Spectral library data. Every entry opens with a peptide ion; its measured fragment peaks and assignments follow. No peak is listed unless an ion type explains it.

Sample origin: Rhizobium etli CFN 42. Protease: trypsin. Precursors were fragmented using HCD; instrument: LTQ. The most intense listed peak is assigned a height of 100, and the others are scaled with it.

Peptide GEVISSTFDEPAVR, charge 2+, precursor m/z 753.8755
159.077; I=8 (a2+) / 175.119; I=17 (y1+) / 185.165; I=9 (int(VI-CO)) / 187.072; I=32 (b2+) / 201.123; I=5 (int(IS)) / 213.160; I=4 (int(VI)) / 258.145; I=7 (a3+) / 286.140; I=51 (b3+) / 425.251; I=4 (y4-NH3+) / 442.278; I=26 (y4+)
571.321; I=22 (y5+) / 686.347; I=14 (y6+) / 833.416; I=23 (y7+) / 934.464; I=25 (y8+) / 1021.496; I=43 (y9+) / 1090.512; I=6 (y10-H2O+) / 1108.528; I=100 (y10+) / 1221.612; I=27 (y11+)
Est. probability: 0.99

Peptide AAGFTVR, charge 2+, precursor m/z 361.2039
112.087; I=3 (immonium R-NH3) / 115.087; I=3 (a2+) / 120.081; I=8 (immonium F) / 157.109; I=3 (y1-H2O+) / 158.093; I=10 (y1-NH3+) / 175.119; I=73 (y1+) / 200.104; I=18 (b3+) / 221.129; I=10 (int(FT-CO)) / 249.124; I=12 (int(FT)) / 257.161; I=17 (y2-NH3+)
274.188; I=20 (y2+) / 316.680; I=11 (y6-H2O++) / 347.168; I=3 (b4+) / 504.295; I=4 (y4-H2O+) / 505.276; I=4 (y4-NH3+) / 522.305; I=100 (y4+) / 632.353; I=4 (y6-H2O+) / 633.337; I=30 (y6-NH3+) / 650.366; I=4 (y6+)
Est. probability: 0.90

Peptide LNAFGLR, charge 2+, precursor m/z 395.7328
120.081; I=42 (immonium F) / 158.093; I=19 (y1-NH3+) / 175.119; I=89 (y1+) / 200.140; I=8 (a2+) / 211.108; I=20 (b2-NH3+) / 228.135; I=35 (b2+) / 271.177; I=18 (a3+) / 276.135; I=6 (int(AFG)) / 288.204; I=64 (y2+) / 299.172; I=7 (b3+)
328.199; I=11 (y3-NH3+) / 345.225; I=56 (y3+) / 475.267; I=6 (y4-NH3+) / 492.294; I=46 (y4+) / 563.331; I=100 (y5+) / 660.347; I=30 (y6-NH3+) / 677.375; I=78 (y6+)
Est. probability: 0.99